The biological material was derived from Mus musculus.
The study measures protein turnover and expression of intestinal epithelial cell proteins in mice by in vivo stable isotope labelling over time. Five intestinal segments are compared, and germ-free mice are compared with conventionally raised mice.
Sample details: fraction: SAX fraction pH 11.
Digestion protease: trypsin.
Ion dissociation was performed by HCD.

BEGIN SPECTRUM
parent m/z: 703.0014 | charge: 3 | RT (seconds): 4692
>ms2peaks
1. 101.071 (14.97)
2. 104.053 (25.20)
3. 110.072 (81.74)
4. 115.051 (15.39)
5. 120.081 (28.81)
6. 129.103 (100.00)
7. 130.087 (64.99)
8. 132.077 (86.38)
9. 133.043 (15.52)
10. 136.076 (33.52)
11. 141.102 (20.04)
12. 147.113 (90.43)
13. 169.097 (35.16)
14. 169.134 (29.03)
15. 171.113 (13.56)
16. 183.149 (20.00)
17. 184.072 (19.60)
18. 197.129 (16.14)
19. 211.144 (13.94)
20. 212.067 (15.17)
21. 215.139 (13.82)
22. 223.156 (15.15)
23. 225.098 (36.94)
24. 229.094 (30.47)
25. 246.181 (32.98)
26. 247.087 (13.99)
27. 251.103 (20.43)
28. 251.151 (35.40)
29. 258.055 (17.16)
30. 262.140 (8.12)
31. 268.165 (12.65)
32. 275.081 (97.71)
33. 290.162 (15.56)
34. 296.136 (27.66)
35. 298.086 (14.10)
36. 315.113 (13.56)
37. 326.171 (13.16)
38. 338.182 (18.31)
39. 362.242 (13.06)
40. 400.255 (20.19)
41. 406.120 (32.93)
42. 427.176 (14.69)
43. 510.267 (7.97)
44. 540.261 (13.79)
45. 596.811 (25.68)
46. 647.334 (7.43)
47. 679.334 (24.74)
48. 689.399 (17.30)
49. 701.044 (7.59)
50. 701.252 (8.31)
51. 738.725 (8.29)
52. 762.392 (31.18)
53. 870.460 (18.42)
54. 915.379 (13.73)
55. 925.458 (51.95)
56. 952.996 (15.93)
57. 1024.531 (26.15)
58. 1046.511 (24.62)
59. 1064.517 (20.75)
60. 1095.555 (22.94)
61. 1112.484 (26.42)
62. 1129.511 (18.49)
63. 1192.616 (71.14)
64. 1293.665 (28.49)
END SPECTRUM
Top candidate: NC[Carbamidomethyl]MASHLTPAVYARLC[Carbamidomethyl]DK
Certainty: confident, 99%
Formula: C88H143N27O27S3
Error: +0.7 ppm
Intensity explained: 64%
Bond coverage: 11 of 17
Organism: Mus musculus
Measured neutral mass: 2105.982 Da
Residues the ladder does not order: N1-C2, A4-H6, A13-C16
Fragment annotation: 104.053 is imm. M, 110.072 is imm. H, 129.103 is y1-H2O+, 130.087 is y1-NH3+, 133.043 is imm. C(cam), 136.076 is imm. Y, 141.102 is internal-PA-CO, 147.113 is y1+, 169.097 is internal-PA, 171.113 is internal-AV, 197.129 is internal-LT-H2O, 215.139 is internal-LT, 223.156 is internal-HL-CO, 225.098 is internal-SH, 247.087 is a2+, 251.151 is internal-HL, 258.055 is b2-NH3+, 262.140 is y2+, 268.165 is internal-PAV, 275.081 is b2+, 296.136 is internal-ASH, 338.182 is internal-SHL, 406.120 is b3+, 427.176 is internal-MASH, 596.811 is y10++, 647.334 is y11++, 701.252 is b6+, 762.392 is y6+, 915.379 is b8+, 925.458 is y7+, 1024.531 is y8+, 1095.555 is y9+, 1192.616 is y10+, 1293.665 is y11+